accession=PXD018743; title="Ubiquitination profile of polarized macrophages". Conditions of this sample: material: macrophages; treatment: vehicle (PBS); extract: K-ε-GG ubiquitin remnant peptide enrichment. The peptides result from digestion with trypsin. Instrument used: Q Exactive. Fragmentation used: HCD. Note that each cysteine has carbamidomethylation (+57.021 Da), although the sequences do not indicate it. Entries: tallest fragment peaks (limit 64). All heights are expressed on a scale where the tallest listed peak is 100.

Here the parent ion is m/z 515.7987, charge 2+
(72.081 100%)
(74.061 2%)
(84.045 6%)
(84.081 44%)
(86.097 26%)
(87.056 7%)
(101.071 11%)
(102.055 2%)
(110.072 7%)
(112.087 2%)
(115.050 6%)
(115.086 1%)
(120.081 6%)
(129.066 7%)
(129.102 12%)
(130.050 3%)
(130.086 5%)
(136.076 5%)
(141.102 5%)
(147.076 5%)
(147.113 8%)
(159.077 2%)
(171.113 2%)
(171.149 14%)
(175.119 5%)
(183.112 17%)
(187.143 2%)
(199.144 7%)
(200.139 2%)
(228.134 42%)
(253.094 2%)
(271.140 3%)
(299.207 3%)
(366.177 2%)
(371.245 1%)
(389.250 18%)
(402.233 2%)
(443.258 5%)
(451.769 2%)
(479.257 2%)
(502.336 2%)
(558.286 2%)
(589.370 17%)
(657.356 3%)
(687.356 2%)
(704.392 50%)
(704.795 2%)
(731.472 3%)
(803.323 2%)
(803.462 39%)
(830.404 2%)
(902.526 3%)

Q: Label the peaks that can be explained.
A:
147.113 → y1 +K
389.250 → y2 +K(gg)
502.336 → y3 +L
589.370 → y4 +S
704.392 → y5 +D
803.462 → y6 +V
402.233 → y6²⁺
902.526 → y7 +V
451.769 → y7²⁺
129.066 → b2 +GA
228.134 → b3 +V
129.102 → y1-H2O
130.086 → y1-NH3
443.258 → y7-NH3²⁺
101.071 → a2
200.139 → a3
171.113 → internal AV
171.149 → internal VV-CO
199.144 → internal VV
558.286 → internal DSLK(gg)
72.081 → imm. V
84.081 → imm. K-NH3
86.097 → imm. L/I

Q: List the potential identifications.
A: GAVVDSLK(gg)K
Estimated confidence: 0.99

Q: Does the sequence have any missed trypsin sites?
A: Missed cleavages: none.